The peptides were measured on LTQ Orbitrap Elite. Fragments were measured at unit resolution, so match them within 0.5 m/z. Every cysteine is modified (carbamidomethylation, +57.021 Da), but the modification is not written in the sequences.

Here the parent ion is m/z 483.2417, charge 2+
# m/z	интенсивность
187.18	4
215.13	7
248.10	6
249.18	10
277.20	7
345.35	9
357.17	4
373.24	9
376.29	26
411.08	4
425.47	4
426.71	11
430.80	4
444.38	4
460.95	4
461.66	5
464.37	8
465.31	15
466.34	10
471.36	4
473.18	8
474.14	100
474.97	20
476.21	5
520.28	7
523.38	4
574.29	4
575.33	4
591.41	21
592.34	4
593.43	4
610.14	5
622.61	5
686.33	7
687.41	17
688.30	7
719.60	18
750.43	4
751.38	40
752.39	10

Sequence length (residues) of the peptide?
Number of residues: 8.

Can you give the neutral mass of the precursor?
964.469 Da, where the mass equals 2 times (m/z − 1.00728).

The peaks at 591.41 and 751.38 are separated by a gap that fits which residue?
Between the peaks lies a gap of 159.97, matching cysteine (C) with carbamidomethylation, for which the residue mass is 160.03.

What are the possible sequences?
LTCAFPEK
Confidence: 0.99

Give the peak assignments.
a_2 (187.18), b_2 (215.13), b_3-H2O (357.17), y_3 (373.24), y_6 2+ (376.29), y_7 2+ (426.71), parent-H2O 2+ (474.14), y_4 (520.28), y_5-NH3 (574.29), b_5-H2O (575.33), y_5 (591.41), y_5 iso1 (592.34), b_5 (593.43), y_6 (751.38), y_6 iso1 (752.39)

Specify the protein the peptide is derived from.
Trophoblast glycoprotein (Tpbg, Q9Z0L0), residues 327 to 334.